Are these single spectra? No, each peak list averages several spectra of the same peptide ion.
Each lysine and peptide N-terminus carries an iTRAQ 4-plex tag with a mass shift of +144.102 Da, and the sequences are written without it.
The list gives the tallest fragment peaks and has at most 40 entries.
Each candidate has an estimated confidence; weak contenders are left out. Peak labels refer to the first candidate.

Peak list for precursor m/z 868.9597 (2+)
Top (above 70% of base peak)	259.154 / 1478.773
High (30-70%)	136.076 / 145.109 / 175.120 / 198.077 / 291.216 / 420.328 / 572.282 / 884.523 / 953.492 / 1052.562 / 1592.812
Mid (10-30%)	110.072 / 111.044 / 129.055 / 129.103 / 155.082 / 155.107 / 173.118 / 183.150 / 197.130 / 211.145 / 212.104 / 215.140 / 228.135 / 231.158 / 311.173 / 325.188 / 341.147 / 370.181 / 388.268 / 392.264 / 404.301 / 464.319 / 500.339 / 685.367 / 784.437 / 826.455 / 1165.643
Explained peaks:
145.109 tag ion
175.120 y1
231.158 a1
259.154 b1
572.282 b4
685.367 b5
784.437 b6
953.492 y8
1052.562 y9
1165.643 y10
1478.773 y13
Top candidate: NPSEIVTQIFSMAR
Estimated confidence: 0.90
Chemical formula: C73[13C]3H125N20[15N]O23S
Theoretical neutral mass: 1735.9049 Da
Cleavages seen: 5 of 13

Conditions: The sample is from Plasmodium falciparum. Fragmentation by HCD.